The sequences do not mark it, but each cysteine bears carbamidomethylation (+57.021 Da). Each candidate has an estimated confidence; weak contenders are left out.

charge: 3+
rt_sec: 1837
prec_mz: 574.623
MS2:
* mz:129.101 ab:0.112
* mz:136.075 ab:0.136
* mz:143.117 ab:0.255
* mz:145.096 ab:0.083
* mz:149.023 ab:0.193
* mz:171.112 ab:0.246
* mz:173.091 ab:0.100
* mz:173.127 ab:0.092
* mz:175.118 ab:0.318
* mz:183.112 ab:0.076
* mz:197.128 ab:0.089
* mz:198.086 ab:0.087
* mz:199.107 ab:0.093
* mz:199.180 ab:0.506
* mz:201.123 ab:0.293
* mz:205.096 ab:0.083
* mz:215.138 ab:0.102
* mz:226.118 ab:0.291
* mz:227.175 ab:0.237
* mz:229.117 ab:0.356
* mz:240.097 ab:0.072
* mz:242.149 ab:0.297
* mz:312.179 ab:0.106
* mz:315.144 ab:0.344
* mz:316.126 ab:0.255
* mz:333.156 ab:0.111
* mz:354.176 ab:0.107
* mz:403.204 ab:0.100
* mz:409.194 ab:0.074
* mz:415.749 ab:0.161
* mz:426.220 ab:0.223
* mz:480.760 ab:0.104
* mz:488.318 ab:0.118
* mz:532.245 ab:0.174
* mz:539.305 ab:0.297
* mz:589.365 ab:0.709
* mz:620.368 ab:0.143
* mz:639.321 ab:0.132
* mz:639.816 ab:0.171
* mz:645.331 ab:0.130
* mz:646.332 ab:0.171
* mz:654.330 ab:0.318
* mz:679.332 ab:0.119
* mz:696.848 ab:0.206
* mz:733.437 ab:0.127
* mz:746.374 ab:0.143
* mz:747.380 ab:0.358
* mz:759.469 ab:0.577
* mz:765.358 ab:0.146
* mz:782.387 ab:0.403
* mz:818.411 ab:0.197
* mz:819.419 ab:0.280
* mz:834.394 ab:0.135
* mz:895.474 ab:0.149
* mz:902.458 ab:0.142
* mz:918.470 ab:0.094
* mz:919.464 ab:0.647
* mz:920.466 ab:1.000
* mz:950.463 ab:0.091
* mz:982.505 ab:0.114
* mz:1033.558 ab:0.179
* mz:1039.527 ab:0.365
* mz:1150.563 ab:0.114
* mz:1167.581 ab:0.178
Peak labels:
- 175.118: y1 +R
- 312.179: y2 +H
- 426.220: y3 +N
- 539.305: y4 +I
- 654.330: y5 +D
- 782.387: y6 +Q
- 895.474: y7 +I
- 982.505: y8 +S
- 1039.527: y9 +G
- 1167.581: y10 +Q
- 696.848: y12++ +PQ
- 747.380: y13++ +T
- 229.117: b2 +ID
- 409.194: y3-NH3
- 765.358: y6-NH3
- 1150.563: y10-NH3
- 639.321: y11-H2O++
- 639.816: y11-NH3++
- 201.123: a2
- 354.176: internal PQQ
Candidates:
1. IDTPQQGSIQDINHR	0.99
Modified residues: none
Elemental formula: C71H116N24O26
Monoisotopic mass: 1720.8493 Da
Bond coverage: 12 of 14
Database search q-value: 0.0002
Order taken from the database: I1-D2, P4-Q5

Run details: The sample originates from Homo sapiens. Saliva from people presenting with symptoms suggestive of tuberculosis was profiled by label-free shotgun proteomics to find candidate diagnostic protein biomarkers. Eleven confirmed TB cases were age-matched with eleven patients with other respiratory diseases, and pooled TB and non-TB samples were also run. Proteins were proteolysed with trypsin. For these measurements the instrument was Q Exactive and fragmentation was done by HCD.